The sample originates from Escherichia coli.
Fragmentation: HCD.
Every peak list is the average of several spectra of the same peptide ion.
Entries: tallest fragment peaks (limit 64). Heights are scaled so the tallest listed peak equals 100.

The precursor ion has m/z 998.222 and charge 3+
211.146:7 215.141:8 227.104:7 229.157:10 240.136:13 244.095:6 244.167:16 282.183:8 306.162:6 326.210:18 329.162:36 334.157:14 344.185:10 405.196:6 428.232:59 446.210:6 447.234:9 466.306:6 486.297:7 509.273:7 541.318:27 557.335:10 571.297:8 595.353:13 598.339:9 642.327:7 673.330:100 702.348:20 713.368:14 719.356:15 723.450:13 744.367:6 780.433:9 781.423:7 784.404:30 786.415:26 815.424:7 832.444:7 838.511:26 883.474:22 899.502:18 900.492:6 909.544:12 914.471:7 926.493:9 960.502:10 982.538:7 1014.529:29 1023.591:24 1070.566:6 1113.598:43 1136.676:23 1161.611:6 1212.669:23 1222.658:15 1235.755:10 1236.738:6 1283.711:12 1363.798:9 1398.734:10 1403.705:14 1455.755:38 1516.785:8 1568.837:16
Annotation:
y2 244.17
y4 486.30
y5 557.34
y8 838.51
y9 909.54
y10 1023.59
y11 1136.68
y12 1235.76
y13 1363.80
b2 334.16
b3 405.20
b6 719.36
b7 832.44
b8 960.50
b12 1403.71
b13 1516.79
y7-H2O 723.45
a2 306.16
internal APA 240.14
internal PAI 282.18
internal PAIAL 466.31
internal PAIALE 595.35
y12 M+1 1236.74
Shortlist:
1. FWASNILQSLNELIQVLNAPAIALEKP [near certain, 99%]
Mods: none
Chemical formula: C139H222N34O39
Matched intensity: 28%